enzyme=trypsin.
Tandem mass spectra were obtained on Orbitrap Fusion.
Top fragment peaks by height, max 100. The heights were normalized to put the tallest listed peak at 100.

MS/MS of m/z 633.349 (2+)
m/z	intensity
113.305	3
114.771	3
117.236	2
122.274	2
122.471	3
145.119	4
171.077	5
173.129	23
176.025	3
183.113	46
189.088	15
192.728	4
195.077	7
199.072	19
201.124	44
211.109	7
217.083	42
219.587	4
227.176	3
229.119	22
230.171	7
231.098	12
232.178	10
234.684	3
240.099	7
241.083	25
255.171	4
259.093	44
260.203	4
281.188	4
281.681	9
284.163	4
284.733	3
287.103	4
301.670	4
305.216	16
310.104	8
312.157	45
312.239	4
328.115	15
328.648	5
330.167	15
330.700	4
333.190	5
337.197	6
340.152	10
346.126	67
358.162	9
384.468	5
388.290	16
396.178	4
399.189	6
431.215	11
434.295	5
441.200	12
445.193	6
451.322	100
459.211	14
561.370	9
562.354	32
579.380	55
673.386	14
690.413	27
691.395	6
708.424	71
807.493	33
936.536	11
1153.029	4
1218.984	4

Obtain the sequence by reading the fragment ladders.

The neutral mass of the precursor (m/z 633.349, 2+) is 1264.683 Da.

y series, read from the C-terminus, beginning at water plus a proton (19.018):
y1 451.322: +432.304 = K(+304.21)
y2 579.380: +128.058 = Q
y3 708.424: +129.044 = E
y4 807.493: +99.069 = V
y5 936.536: +129.043 = E
From the last y ion to the whole peptide (MH+): 329.15 = an unresolved gap

b ladder, starting at 1.007 for a proton, read from the N-terminus:
b2 201.124: +200.117 = a gap that fits L/I + S, or T + V (order open)
b3 330.167: +129.043 = E
b4 459.211: +129.044 = E

So far the sequence reads <200.117>EEVEQK[+304.2071], with masses in place of the unread parts.

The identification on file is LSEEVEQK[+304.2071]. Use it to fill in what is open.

LS accounts for the 200.117 gap (calc. 200.116).
The peptide's calculated mass is 1264.684 Da.

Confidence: firm
Annotation: 451.32 y_1, 708.42 y_3, 346.13 int SEE, 579.38 y_2, 183.11 b_2-18, 312.16 b_3-18, 259.09 int EE, 201.12 b_2, 217.08 int SE, 807.49 y_4, 562.35 y_2-17, 690.41 y_3-18, 241.08 int EE-18, 173.13 a_2, 229.12 int EV, 199.07 int SE-18, 305.22 whole tag, 328.12 int SEE-18, 189.09 int SE-28, 330.17 b_3, 459.21 b_4, 231.10 int EE-28, 441.20 b_4-18, 936.54 y_5, 431.22 a_4, 340.15 int EEV-18, 561.37 y_2-18, 358.16 int EEV, 211.11 int EV-18, 691.40 y_3-17, 445.19 int SEEV, 434.30 y_1-17